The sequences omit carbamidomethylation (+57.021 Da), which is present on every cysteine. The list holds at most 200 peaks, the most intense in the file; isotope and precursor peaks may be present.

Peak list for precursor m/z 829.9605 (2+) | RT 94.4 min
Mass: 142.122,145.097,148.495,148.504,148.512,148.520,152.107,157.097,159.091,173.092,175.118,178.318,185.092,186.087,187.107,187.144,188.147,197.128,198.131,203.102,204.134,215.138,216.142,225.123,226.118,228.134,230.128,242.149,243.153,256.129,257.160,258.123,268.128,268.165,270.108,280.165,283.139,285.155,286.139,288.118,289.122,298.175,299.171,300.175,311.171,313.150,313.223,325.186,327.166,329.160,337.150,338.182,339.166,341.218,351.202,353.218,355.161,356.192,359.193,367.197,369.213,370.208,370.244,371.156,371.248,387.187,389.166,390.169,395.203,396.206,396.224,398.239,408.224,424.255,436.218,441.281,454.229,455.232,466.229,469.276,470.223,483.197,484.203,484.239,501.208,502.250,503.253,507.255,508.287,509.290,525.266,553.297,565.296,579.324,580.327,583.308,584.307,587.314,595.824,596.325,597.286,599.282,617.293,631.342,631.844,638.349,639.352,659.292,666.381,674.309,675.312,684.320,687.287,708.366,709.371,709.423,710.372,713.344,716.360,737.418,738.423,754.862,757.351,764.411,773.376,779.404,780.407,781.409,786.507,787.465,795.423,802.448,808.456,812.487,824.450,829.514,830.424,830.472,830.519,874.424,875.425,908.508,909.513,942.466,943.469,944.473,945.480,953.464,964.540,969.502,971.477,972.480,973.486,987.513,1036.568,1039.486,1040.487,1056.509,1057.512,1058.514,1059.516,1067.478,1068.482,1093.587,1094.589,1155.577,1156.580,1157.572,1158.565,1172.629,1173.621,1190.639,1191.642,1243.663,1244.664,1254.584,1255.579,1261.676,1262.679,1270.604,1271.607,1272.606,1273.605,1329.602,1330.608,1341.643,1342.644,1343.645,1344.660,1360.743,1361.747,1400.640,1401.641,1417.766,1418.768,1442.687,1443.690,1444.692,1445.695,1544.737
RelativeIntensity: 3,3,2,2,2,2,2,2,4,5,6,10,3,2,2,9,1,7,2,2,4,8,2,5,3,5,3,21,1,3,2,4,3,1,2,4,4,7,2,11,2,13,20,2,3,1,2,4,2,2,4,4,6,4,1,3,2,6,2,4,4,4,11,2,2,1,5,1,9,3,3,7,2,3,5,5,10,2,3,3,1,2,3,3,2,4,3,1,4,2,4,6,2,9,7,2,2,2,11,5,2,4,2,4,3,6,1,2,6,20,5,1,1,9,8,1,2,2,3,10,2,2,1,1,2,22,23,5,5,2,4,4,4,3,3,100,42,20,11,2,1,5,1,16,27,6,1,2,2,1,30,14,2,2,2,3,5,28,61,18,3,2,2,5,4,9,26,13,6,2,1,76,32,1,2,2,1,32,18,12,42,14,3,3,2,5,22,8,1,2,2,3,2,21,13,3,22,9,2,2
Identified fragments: 204.134 (y2 +GK); 367.197 (y3 +Y); 454.229 (y4 +S); 553.297 (y5 +V); 666.381 (y6 +L); 795.423 (y7 +E); 908.508 (y8 +L); 1036.568 (y9 +Q); 1093.587 (y10 +G); 1190.639 (y11 +P); 595.824 (y11^2); 1261.676 (y12 +A); 631.342 (y12^2); 1360.743 (y13 +V); 1417.766 (y14 +G); 242.149 (b2 +LQ); 299.171 (b3 +G); 398.239 (b4 +V); 469.276 (b5 +A); 187.107 (y2-NH3); 436.218 (y4-H2O); 1172.629 (y11-H2O); 587.314 (y11-NH3^2); 1243.663 (y12-H2O); 764.411 (y15-H2O^2); 225.123 (b2-NH3); 370.244 (a4); 441.281 (a5); 226.118 (int. APG); 228.134 (int. GVA); 268.165 (int. VAP); 283.139 (int. PGQ); 285.155 (int. QGV); 325.186 (int. GVAP); 356.192 (int. QGVA); 396.224 (int. PGQL); 525.266 (int. PGQLE); 638.349 (int. PGQLEL); 243.153 (b2 13C); 300.175 (b3 13C); 371.248 (a4 13C); 455.232 (y4 13C); 596.325 (y11^2 13C); 631.844 (y12^2 13C); 639.352 (int. PGQLEL 13C); 909.513 (y8 13C); 1094.589 (y10 13C); 1191.642 (y11 13C); 1244.664 (y12-H2O 13C); 1262.679 (y12 13C); 1361.747 (y13 13C); 1418.768 (y14 13C)
First choice: LQGVAPGQLELVSYGK
Posterior probability: 0.99
Chemical formula: C75H123N19O23
Error: +1.5 ppm
Explained intensity: 29%
Bond coverage: 13 of 15
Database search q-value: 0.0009
Observed mass: 1657.906 Da
Residues whose order the peaks leave open: L1-Q2, G15-K16

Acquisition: The sample: organism: Homo sapiens; method: Orbitrap Fusion Lumos, trypsin digest, EThcD. Proteins were proteolysed with trypsin. Fragmented by HCD.